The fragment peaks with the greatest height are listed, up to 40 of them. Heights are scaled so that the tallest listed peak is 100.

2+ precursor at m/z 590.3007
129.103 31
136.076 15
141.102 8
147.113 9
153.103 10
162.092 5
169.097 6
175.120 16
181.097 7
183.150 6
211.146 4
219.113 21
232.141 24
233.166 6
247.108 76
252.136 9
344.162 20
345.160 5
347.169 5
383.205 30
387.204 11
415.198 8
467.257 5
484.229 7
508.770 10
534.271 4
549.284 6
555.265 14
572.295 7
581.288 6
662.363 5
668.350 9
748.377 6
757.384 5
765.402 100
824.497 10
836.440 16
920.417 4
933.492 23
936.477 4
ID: [+26.0157]-YGPAPLAHDGR
Confidence: medium, 80%
Measured neutral mass: 1178.587 Da
Marked peaks:
136.076 imm(Y)
141.102 int(PA-CO)
162.092 a(1)
169.097 int(PA)
175.120 y(1)
183.150 int(PL-CO)
211.146 int(PL)
219.113 a(2)
232.141 y(2)
247.108 b(2)
344.162 b(3)
347.169 y(3)
383.205 y(7)(2+)
387.204 a(4)
415.198 b(4)
484.229 y(4)
534.271 int(PLAHD)
555.265 y(5)
668.350 y(6)
748.377 y(7)-NH3
765.402 y(7)
836.440 y(8)
933.492 y(9)

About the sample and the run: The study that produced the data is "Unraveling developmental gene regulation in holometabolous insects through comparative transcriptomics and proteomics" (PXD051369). Taxon: Bombyx mori. The sample: material: whole animal; time: pupa, day 3 post-pupation; stage: pupa. Enzymatic digestion was performed using trypsin. The instrument was Orbitrap Exploris 480, and the fragmentation method was HCD.